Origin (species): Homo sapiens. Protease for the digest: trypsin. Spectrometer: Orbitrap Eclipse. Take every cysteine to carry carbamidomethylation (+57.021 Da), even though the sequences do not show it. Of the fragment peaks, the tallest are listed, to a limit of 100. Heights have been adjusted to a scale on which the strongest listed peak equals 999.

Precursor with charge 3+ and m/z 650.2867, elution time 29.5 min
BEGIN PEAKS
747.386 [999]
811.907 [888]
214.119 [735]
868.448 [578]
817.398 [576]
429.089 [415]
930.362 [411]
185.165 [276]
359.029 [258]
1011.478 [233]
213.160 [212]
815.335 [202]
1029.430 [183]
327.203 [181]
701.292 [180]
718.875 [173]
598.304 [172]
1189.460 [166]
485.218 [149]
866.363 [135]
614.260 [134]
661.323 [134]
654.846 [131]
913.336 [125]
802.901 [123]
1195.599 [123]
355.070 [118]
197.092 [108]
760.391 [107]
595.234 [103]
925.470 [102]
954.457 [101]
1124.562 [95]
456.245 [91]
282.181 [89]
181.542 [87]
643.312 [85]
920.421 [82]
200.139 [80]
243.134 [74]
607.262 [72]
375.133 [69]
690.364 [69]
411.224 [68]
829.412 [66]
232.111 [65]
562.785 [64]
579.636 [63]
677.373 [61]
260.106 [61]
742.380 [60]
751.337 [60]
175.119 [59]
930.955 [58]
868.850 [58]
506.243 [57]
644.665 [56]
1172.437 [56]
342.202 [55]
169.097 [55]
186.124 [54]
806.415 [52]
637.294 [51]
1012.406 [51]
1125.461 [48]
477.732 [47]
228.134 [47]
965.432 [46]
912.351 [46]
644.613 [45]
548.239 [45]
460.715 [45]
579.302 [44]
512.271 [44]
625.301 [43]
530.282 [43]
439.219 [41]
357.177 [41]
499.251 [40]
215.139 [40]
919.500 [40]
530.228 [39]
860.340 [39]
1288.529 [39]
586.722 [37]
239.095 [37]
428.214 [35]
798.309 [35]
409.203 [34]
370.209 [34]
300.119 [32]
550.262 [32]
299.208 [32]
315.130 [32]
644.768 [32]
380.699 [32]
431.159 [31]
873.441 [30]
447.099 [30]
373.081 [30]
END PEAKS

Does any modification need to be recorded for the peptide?
Yes - oxidation on M15.

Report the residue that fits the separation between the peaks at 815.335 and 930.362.
The observed gap, 115.027, agrees with the residue mass of aspartate (D), 115.027.

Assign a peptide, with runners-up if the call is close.
VLESTMVCVDNSEYM[Oxidation]R
Certainty: 0.99
Runners-up: n/a

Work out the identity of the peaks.
175.119 -> y1; 485.218 -> y3; 614.260 -> y4; 701.292 -> y5; 815.335 -> y6; 930.362 -> y7; 1029.430 -> y8; 1189.460 -> y9; 595.234 -> y9^2; 1288.529 -> y10; 644.768 -> y10^2; 868.850 -> y14^2; 213.160 -> b2; 342.202 -> b3; 530.282 -> b5; 661.323 -> b6; 760.391 -> b7; 920.421 -> b8; 550.262 -> y4-CH4SO; 637.294 -> y5-CH4SO; 751.337 -> y6-CH4SO; 798.309 -> y6-NH3; 866.363 -> y7-CH4SO; 912.351 -> y7-H2O; 913.336 -> y7-NH3; 965.432 -> y8-CH4SO; 1012.406 -> y8-NH3; 1125.461 -> y9-CH4SO; 1172.437 -> y9-NH3; 586.722 -> y9-NH3^2; 860.340 -> y14-NH3^2; 411.224 -> b4-H2O; 512.271 -> b5-H2O; 643.312 -> b6-H2O; 742.380 -> b7-H2O; 185.165 -> a2; 644.613 -> parent-NH3^3; 375.133 -> internal CVD

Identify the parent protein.
26S proteasome non-ATPase regulatory subunit 4 (PSMD4, P55036), residues 2 to 17.

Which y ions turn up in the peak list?
y1, y3, y4, y5, y6, y7, y8, y9, y10 and y14.

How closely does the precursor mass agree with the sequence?
Theoretical m/z 650.2865; mass error +0.3 ppm.

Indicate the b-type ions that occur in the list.
b2, b3, b5, b6, b7 and b8.